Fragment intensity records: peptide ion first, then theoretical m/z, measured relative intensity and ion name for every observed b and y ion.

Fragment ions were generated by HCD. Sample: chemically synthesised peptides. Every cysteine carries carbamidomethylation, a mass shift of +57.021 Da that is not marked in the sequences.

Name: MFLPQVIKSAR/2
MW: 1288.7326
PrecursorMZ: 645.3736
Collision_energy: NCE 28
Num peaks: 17
175.1190 3 y1
279.1162 51 b2
333.1881 3 y3
392.2002 12 b3
401.2507 2 y7 2+
449.7771 100 y8 2+
461.2831 4 y4
506.3191 32 y9 2+
574.3671 8 y5
579.8533 4 y10 2+
617.3116 2 b5
673.4355 8 y6
716.3800 2 b6
801.4941 5 y7
898.5469 82 y8
1011.6309 9 y9
1158.6993 2 y10

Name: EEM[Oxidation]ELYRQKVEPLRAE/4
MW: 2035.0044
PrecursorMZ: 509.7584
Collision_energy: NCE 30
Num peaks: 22
148.0604 7 y1
219.0975 3 y2
293.1714 52 y5 2+
375.1987 15 y3
407.2269 1 y7 2+
409.2386 5 y10 3+
463.5930 47 y11 3+
471.2744 2 y8 2+
488.2827 15 y4
501.2877 53 y12 3+
535.3036 1 y9 2+
544.3019 60 y13 3+
585.3355 100 y5
593.3137 53 y14 3+
613.3542 2 y10 2+
630.3243 12 b15 3+
636.3279 6 y15 3+
694.8859 8 y11 2+
714.3781 20 y6
751.4279 5 y12 2+
813.4465 6 y7
815.9492 3 y13 2+

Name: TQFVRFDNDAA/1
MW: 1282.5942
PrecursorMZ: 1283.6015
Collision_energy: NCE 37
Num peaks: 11
230.1135 100 b2
377.1819 55 b3
476.2504 7 b4
632.3515 14 b5
779.4199 3 b6
808.3584 3 y7
894.4468 34 b7
907.4268 1 y8
1008.4897 4 b8
1123.5167 30 b9
1194.5538 2 b10

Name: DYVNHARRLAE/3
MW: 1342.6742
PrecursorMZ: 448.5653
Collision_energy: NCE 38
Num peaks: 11
148.0604 10 y1
219.0975 4 y2
279.0975 7 b2
315.1375 2 b5 2+
358.2141 4 y6 2+
426.7436 15 y7 2+
483.7650 45 y8 2+
488.2827 4 y4
533.2993 100 y9 2+
614.8309 8 y10 2+
715.4210 2 y6

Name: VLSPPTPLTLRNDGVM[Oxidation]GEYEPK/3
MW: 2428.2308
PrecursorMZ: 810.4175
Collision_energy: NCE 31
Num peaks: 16
147.1128 9 y1
213.1598 49 b2
244.1656 94 y2
300.1918 17 b3
373.2082 5 y3
536.2715 14 y4
722.3356 8 y6
762.3616 3 y13 2+
812.8854 6 y14 2+
917.9538 60 y16 2+
968.4777 25 y17 2+
1017.0040 100 y18 2+
1025.4608 14 y9
1065.5304 43 y19 2+
1109.0464 45 y20 2+
1165.5885 6 y21 2+

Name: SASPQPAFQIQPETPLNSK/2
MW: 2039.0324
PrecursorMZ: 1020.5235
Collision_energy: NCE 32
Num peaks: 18
147.1128 5 y1
159.0764 5 b2
234.1448 9 y2
246.1084 5 b3
348.1878 14 y3
471.2198 9 b5
558.3246 65 y5
659.3723 18 y6
785.4172 11 y14 2+
786.3781 5 b8
885.4677 100 y8
897.9729 7 y16 2+
914.4366 5 b9
1013.5262 20 y9
1126.6102 21 y10
1254.6688 10 y11
1401.7373 14 y12
1569.8271 41 y14

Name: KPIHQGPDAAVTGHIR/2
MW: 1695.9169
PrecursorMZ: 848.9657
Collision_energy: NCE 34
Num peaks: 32
175.1190 15 y1
226.1550 8 b2
288.2030 4 y2
339.2391 19 b3
425.2619 3 y3
476.2980 20 b4
482.2834 8 y4
583.3311 11 y5
604.3566 15 b5
611.3204 3 y12 2+
661.3780 6 b6
679.8499 58 y13 2+
682.3995 7 y6
705.3679 2 b14 2+
736.3918 5 y14 2+
753.4366 9 y7
761.9099 1 b15 2+
784.9182 26 y15 2+
824.4737 47 y8
873.4577 7 b8
939.5007 3 y9
944.4948 1 b9
1015.5320 2 b10
1036.5535 30 y10
1093.5748 100 y11
1114.6003 2 b11
1221.6334 34 y12
1272.6696 2 b13
1358.6924 27 y13
1409.7284 1 b14
1471.7765 8 y14
1568.8292 2 y15

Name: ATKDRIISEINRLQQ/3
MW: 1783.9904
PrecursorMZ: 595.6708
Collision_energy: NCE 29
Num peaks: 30
147.0764 43 y1
173.0921 23 b2
275.1350 6 y2
286.6612 8 b5 2+
343.2032 19 b6 2+
388.2191 2 y3
399.7452 23 b7 2+
416.2140 2 b4
443.2613 10 b8 2+
450.7485 1 y7 2+
507.7826 28 b9 2+
544.3202 9 y4
564.3246 12 b10 2+
572.3151 24 b5
621.3461 2 b11 2+
658.3631 67 y5
685.3992 30 b6
699.3966 23 b12 2+
742.9126 50 y12 2+
755.9387 24 b13 2+
771.4471 33 y6
806.9601 100 y13 2+
819.9680 71 b14 2+
857.4839 19 y14 2+
885.5153 3 b8
900.4897 18 y7
987.5218 43 y8
1014.5579 18 b9
1100.6058 5 y9
1213.6899 2 y10

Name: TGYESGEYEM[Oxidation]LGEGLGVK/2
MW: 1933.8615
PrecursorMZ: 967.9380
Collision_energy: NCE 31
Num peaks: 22
147.1128 37 y1
159.0764 23 b2
246.1812 13 y2
303.2027 58 y3
322.1397 67 b3
416.2867 16 y4
451.1823 32 b4
473.3082 74 y5
538.2144 9 b5
595.2358 6 b6
602.3508 25 y6
659.3723 100 y7
724.2784 11 b7
772.4564 47 y8
887.3417 5 b8
919.4918 36 y9
1048.5343 39 y10
1211.5977 51 y11
1340.6403 13 y12
1397.6617 38 y13
1484.6937 46 y14
1613.7363 12 y15

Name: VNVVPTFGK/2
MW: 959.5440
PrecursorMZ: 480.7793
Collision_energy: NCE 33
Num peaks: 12
147.1128 3 y1
204.1343 7 y2
214.1186 65 b2
275.1552 2 y5 2+
313.1870 23 b3
351.2027 22 y3
452.2504 8 y4
549.3031 100 y5
648.3715 29 y6
747.4399 15 y7
757.4243 2 b7
861.4828 10 y8